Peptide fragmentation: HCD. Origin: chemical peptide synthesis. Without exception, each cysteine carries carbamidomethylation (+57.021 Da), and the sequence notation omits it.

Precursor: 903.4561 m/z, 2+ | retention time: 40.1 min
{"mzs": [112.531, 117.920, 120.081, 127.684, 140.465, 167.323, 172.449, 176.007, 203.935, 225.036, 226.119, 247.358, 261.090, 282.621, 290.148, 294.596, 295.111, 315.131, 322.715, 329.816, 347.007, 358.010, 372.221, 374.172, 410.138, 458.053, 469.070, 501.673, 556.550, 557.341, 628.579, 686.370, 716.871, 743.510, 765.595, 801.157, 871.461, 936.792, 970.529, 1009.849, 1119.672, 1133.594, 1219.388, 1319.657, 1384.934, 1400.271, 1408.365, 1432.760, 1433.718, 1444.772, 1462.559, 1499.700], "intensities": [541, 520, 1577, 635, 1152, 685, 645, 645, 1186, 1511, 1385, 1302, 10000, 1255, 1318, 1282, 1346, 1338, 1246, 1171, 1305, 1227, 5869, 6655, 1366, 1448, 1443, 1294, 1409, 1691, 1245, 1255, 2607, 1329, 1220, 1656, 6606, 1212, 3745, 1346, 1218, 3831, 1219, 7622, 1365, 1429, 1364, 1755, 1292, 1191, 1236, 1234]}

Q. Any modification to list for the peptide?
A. No, there is none to report.

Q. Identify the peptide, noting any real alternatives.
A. MELLGEYVGQEGKPQK, probability 99%

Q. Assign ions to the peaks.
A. 372.221 = y3, 557.341 = y5, 686.370 = y6, 871.461 = y8, 970.529 = y9, 1133.594 = y10, 1319.657 = y12, 1432.760 = y13, 716.871 = y13^2+, 261.090 = b2, 374.172 = b3, 226.119 = int PQ, 315.131 = int GQE

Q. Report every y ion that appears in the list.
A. y3, y5, y6, y8, y9, y10, y12 and y13.

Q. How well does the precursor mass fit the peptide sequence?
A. Theoretical m/z 903.4587; mass error -2.9 ppm.